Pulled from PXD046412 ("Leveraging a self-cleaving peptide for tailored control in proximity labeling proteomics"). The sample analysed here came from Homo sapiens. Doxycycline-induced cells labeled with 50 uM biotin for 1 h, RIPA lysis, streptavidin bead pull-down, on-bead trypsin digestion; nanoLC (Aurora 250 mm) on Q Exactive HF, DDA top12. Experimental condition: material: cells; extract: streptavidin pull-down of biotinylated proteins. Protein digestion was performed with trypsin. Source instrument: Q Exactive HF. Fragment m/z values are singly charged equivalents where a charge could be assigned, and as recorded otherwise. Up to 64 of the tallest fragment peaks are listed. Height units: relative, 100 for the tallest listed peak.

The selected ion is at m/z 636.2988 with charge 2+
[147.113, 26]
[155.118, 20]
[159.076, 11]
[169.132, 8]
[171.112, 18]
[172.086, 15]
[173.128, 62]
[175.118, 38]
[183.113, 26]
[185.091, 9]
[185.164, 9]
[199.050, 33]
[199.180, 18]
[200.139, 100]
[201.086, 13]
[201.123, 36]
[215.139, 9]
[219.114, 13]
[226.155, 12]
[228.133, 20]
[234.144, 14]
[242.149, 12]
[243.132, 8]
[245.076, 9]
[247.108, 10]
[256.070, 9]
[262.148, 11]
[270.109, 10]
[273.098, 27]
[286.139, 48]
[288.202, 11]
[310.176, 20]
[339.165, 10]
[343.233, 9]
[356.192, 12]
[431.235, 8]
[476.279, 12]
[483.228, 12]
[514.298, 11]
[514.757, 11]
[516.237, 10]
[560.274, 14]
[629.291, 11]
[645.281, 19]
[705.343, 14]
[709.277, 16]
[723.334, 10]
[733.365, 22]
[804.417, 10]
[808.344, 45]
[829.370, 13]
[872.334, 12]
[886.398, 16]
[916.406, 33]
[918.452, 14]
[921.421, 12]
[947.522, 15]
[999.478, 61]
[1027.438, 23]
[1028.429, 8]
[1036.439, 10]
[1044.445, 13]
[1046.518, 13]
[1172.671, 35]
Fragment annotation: 147.113: y1, 310.176: y2, 629.291: y4, 829.370: y6, 916.406: y7, 228.133: b2, 356.192: b3, 483.228: y3-NH3, 1027.438: y8-NH3, 339.165: b3-NH3, 200.139: a2
Best candidate: NLQSAEEW(+3.99)YK
ID confidence: high
Modifications: oxidation to kynurenine on W8; Mass error: +0.1 ppm; Observed mass: 1270.583 Da; Residues the ladder does not order: N1-L2, A5-E6, E7-W8